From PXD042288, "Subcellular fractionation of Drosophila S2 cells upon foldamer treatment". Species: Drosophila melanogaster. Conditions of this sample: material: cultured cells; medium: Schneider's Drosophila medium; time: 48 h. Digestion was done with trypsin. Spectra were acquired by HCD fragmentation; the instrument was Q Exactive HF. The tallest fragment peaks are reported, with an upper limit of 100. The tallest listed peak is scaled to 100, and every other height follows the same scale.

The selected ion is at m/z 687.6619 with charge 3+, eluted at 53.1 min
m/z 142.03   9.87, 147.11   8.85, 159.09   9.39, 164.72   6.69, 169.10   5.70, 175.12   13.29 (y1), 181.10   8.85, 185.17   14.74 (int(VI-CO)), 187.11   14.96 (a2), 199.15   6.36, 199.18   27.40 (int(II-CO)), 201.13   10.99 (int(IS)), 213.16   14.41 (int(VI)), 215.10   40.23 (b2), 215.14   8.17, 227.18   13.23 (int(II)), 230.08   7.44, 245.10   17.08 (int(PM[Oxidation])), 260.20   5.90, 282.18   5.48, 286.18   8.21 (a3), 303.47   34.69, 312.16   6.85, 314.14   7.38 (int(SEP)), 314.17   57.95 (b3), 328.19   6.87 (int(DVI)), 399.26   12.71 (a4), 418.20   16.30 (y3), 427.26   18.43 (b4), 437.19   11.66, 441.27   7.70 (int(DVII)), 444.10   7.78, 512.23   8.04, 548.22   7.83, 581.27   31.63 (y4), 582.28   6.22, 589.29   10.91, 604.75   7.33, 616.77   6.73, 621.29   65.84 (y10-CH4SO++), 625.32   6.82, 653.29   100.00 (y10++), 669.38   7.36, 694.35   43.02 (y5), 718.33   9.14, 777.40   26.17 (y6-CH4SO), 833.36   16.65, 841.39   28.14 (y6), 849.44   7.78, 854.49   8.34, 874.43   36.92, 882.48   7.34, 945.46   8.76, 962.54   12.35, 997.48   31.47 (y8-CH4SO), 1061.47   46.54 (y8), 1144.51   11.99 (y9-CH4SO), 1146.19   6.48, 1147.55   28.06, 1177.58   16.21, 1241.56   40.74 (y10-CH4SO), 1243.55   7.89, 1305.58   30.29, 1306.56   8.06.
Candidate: VDVIISEPM[Oxidation]GYM[Oxidation]LYNER
Confidence: secure
Next best: none close
Mods: oxidation on M9 and oxidation on M12
Precursor mass error: +2.1 ppm
Backbone bonds with an ion: 10 of 16
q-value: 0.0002
Taxon: Drosophila melanogaster
Order taken from the database: V1-D2, I5-E7, P8-M9, G10-Y11, N15-E16